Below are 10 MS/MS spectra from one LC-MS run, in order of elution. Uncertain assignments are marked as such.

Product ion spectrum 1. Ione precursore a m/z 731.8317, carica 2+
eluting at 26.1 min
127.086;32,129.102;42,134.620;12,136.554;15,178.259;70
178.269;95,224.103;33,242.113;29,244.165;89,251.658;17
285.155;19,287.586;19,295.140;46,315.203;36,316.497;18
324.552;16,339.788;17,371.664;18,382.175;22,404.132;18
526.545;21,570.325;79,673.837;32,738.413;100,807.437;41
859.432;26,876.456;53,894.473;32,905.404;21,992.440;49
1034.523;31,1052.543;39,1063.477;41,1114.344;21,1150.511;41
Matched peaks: 244.165 is y2 +PK, 315.203 is y3 +A, 570.325 is y6 +PAS, 738.413 is y8 +PA, 905.404 is y9 +S(+79.97), 992.440 is y10 +S, 1063.477 is y11 +A, 1150.511 is y12 +S, 242.113 is b3 +GPS, 129.102 is y1-H2O, 807.437 is y9-H3PO4, 894.473 is y10-H3PO4, 1052.543 is y12-H3PO4, 224.103 is b3-H2O, 295.140 is b4-H2O, 382.175 is b5-H2O, 127.086 is a2
Proposed peptides:
  GPSASASS(+79.97)PAPASAPK (99%)
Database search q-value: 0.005

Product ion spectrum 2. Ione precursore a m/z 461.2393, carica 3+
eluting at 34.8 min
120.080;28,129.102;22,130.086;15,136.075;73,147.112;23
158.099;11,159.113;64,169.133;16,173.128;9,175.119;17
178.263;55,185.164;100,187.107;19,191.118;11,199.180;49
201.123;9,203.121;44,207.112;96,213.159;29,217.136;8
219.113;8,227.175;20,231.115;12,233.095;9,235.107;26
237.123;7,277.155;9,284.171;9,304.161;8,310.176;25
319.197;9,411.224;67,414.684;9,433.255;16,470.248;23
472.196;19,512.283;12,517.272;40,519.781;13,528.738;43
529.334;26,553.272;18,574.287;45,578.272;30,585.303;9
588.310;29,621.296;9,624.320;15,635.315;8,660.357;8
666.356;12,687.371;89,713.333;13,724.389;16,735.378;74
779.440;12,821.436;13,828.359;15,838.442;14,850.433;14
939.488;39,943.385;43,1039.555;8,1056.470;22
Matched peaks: 175.119 is y1 +R, 304.161 is y2 +E, 713.333 is y5 +TNH(+57.02), 828.359 is y6 +D, 414.684 is y6^2, 943.385 is y7 +D, 472.196 is y7^2, 1056.470 is y8 +L, 528.738 is y8^2, 578.272 is y9^2 +V, 227.175 is b2 +IL, 199.180 is a2
Proposed peptides:
  ILVLDDTNH(+57.02)ER (70%)

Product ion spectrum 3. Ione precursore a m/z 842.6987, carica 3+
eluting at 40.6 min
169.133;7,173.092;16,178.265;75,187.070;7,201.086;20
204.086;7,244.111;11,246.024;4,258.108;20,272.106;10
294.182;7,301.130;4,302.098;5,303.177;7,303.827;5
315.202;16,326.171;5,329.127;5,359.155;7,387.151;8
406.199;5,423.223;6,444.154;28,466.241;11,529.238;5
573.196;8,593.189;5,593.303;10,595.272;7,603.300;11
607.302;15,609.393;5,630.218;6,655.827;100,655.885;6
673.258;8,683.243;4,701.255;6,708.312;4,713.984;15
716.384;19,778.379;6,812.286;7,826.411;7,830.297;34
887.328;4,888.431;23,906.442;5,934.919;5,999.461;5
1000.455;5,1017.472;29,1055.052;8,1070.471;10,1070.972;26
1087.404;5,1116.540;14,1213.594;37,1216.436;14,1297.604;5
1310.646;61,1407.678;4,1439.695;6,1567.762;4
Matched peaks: 303.177 is y2 +QR, 466.241 is y3 +Y, 603.300 is y4 +H, 716.384 is y5 +I, 888.431 is y7 +GD, 1017.472 is y8 +E, 1116.540 is y9 +V, 1213.594 is y10 +P, 607.302 is y10^2, 1310.646 is y11 +P, 655.827 is y11^2, 1439.695 is y12 +E, 1567.762 is y14 +GA, 934.919 is y17^2 +GDE, 1070.471 is y19^2 +PC(+71.04), 201.086 is b2 +AE, 258.108 is b3 +G, 387.151 is b4 +E, 830.297 is b8, 1087.404 is b11 +EGA, 1216.436 is b12 +E, 999.461 is y8-H2O, 1000.455 is y8-NH3, 812.286 is b8-H2O, 173.092 is a2, 359.155 is a4, 187.070 is internal-EG, 244.111 is internal-PC(+71.04)-CO, 272.106 is internal-PC(+71.04), 294.182 is internal-PPV, 301.130 is internal-HY, 302.098 is internal-GDE, 326.171 is internal-PVE, 329.127 is internal-PC(+71.04)G, 423.223 is internal-EPPV, 444.154 is internal-PC(+71.04)GD, 529.238 is internal-DIHY, 573.196 is internal-PC(+71.04)GDE, 595.272 is internal-PPVEGD, 630.218 is internal-PC(+71.04)GDEG
Proposed peptides:
  AEGEPC(+71.04)GDEGAEPPVEGDIHYQR (75%)

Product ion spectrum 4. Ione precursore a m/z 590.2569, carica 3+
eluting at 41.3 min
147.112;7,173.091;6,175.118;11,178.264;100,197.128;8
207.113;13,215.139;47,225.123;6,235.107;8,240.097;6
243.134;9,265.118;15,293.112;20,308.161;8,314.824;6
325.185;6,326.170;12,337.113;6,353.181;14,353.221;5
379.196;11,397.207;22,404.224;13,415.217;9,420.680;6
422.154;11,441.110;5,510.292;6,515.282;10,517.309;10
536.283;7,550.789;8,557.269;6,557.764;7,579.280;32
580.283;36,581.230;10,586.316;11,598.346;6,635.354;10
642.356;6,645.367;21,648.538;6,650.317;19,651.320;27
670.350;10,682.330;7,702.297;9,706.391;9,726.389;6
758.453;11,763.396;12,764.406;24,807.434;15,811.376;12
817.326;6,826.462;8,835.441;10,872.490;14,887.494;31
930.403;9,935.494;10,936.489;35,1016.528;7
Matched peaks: 175.118 is y1 +R, 702.297 is y5, 817.326 is y6 +D, 930.403 is y7 +L, 235.107 is b2 +YA, 207.113 is a2
Proposed peptides:
  YAQDDFVLDHSEC(+71.04)R (35%)

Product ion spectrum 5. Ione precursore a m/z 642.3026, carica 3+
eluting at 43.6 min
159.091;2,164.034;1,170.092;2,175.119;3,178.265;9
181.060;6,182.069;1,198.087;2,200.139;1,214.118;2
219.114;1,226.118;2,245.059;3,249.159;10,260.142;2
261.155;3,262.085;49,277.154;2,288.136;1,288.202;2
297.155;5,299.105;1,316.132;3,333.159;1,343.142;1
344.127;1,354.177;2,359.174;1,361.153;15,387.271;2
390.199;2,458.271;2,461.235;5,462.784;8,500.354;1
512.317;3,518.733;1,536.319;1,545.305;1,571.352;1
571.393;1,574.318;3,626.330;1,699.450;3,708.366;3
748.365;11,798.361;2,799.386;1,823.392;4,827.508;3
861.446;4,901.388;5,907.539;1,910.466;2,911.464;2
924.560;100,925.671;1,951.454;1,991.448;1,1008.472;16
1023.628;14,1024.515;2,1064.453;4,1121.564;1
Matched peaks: 261.155 is y2 +NK, 390.199 is y3 +E, 461.235 is y4 +A, 574.318 is y5 +I, 748.365 is y6 +C(+71.04), 861.446 is y7 +I, 1024.515 is y8 +Y, 901.388 is b8, 1064.453 is b9 +Y
Proposed peptides:
  VDKNDEAEYIC(+71.04)IAENK (40%)

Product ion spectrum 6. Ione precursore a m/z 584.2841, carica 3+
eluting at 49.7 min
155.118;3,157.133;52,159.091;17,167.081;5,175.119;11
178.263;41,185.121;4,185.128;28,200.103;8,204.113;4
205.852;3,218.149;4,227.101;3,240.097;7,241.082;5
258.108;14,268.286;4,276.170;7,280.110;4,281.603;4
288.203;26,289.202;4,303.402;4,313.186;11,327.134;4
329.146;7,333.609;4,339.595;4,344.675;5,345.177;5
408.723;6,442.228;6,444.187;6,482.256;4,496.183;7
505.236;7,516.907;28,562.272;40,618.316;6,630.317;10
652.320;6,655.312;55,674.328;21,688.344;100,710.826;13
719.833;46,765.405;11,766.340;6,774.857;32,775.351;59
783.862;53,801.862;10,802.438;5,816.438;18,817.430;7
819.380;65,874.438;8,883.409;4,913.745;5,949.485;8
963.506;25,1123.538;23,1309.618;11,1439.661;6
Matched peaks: 175.119 is y1 +R, 288.203 is y2 +I, 688.344 is y5 +PC(+57.02)E(+14.02), 344.675 is y5^2, 816.438 is y6 +K, 408.723 is y6^2, 963.506 is y7 +F, 482.256 is y7^2, 1123.538 is y8 +C(+57.02), 562.272 is y8^2, 1309.618 is y9 +W, 655.312 is y9^2, 719.833 is y10^2 +E, 783.862 is y11^2 +Q, 819.380 is y12^2 +A, 185.128 is b2 +LA, 313.186 is b3 +Q, 442.228 is b4 +E, 710.826 is y10-H2O^2, 774.857 is y11-H2O^2, 775.351 is y11-NH3^2, 157.133 is a2, 200.103 is internal-AQ, 240.097 is internal-QE-H2O, 258.108 is internal-QE, 276.170 is internal-FK, 329.146 is internal-AQE, 444.187 is internal-QEW, 159.091 is Imm-W
Proposed peptides:
  LAQEWC(+57.02)FKPC(+57.02)E(+14.02)IR (85%)
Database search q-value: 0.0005

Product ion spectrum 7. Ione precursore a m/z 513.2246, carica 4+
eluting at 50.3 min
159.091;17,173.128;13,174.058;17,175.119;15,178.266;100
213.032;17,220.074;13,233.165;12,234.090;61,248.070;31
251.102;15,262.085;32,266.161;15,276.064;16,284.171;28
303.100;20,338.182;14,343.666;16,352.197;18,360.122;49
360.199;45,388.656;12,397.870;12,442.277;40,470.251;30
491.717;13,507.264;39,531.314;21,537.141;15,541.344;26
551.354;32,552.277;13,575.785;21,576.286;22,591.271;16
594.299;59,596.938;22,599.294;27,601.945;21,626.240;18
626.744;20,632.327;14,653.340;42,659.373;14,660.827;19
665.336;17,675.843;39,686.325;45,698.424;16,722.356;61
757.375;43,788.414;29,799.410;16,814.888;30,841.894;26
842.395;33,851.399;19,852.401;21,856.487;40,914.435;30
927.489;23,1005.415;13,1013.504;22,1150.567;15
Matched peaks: 284.171 is y2 +HK, 470.251 is y3 +W, 599.294 is y4 +E, 686.325 is y5 +S, 343.666 is y5^2, 799.410 is y6 +I, 914.435 is y7 +D, 1013.504 is y8 +V, 1150.567 is y9 +H, 575.785 is y9^2, 632.327 is y10^2 +L, 675.843 is y11^2 +S, 757.375 is y12^2 +Y, 814.888 is y13^2 +D, 596.938 is y14^3 +C(+57.02), 262.085 is b2 +SC(+71.04), 537.141 is b4 +C(+57.02)D, 626.240 is b10^2, 266.161 is y2-H2O, 234.090 is a2, 338.182 is internal-SLH, 159.091 is Imm-W, 576.286 is y9^2 M+1, 626.744 is b10^2 M+1
Proposed peptides:
  SC(+71.04)C(+57.02)DYSLHVDISEWHK (75%)

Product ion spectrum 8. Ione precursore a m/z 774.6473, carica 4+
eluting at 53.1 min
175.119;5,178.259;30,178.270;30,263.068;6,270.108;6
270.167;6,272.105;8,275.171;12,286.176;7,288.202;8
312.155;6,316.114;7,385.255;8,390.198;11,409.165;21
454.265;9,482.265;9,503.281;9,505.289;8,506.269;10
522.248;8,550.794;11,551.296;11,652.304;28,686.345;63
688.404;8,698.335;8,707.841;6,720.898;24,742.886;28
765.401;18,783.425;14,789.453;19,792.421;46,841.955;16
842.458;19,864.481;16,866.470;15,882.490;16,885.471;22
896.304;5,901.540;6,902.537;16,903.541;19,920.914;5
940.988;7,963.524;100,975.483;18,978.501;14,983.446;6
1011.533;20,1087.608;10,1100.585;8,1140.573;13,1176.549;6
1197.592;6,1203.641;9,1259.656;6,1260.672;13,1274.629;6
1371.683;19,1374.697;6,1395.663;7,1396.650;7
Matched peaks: 175.119 is y1 +R, 288.202 is y2 +L, 385.255 is y3 +P, 866.470 is y8, 963.524 is y9 +P, 482.265 is y9^2, 1100.585 is y10 +H, 550.794 is y10^2, 1274.629 is y11 +C(+71.04), 1371.683 is y12 +P, 686.345 is y12^2, 742.886 is y13^2 +L, 792.421 is y14^2 +V, 841.955 is y15^2 +V, 885.471 is y16^2 +S, 978.501 is y18^2 +GE, 783.425 is b7, 882.490 is b8 +V, 1011.533 is b9 +E, 506.269 is b9^2, 1140.573 is b10 +E, 1197.592 is b11 +G, 940.988 is y17-H2O^2, 1374.697 is y25-H2O^2, 312.155 is b3-H2O, 864.481 is b8-H2O, 1395.663 is b13-H2O, 1396.650 is b13-NH3, 698.335 is b13-H2O^2, 272.105 is internal-PC(+71.04), 286.176 is internal-SVV, 316.114 is internal-EEG, 409.165 is internal-PC(+71.04)H, 454.265 is internal-KPVE, 522.248 is internal-LPC(+71.04)H, 551.296 is y10^2 M+1, 842.458 is y15^2 M+1
Proposed peptides:
  ETVKPVEVEEGESVVLPC(+71.04)HPPPSAEPLR (90%)
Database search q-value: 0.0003

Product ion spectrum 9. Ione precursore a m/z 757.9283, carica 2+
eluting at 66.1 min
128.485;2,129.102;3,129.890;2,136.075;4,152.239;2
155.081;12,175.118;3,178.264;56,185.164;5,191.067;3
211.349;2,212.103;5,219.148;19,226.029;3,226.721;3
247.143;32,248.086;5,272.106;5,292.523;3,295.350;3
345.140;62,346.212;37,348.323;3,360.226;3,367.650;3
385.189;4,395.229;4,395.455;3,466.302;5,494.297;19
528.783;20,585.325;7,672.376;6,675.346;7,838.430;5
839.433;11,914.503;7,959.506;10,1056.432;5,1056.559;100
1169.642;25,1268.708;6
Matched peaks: 175.118 is y1 +R, 672.376 is y5, 959.506 is y7 +C(+71.04)I, 1056.559 is y8 +P, 528.783 is y8^2, 1169.642 is y9 +L, 585.325 is y9^2, 1268.708 is y10 +V, 247.143 is b2 +VF, 346.212 is b3 +V, 219.148 is a2, 272.106 is internal-PC(+71.04), 360.226 is internal-FVL, 385.189 is internal-LPC(+71.04)
Proposed peptides:
  VFVLPC(+71.04)IQQIQR (75%)

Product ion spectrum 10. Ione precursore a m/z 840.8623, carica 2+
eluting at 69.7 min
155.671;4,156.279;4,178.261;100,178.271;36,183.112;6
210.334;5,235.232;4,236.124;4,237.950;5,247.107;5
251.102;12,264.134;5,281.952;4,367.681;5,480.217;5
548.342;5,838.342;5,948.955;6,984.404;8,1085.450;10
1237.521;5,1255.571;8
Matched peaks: none
Proposed peptides: no reliable match

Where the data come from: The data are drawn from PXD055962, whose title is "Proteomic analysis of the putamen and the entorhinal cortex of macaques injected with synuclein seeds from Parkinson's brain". The sample: organism: Papio (baboon). Protease used: trypsin. Fragmentation by HCD; spectra measured on Orbitrap Fusion Lumos.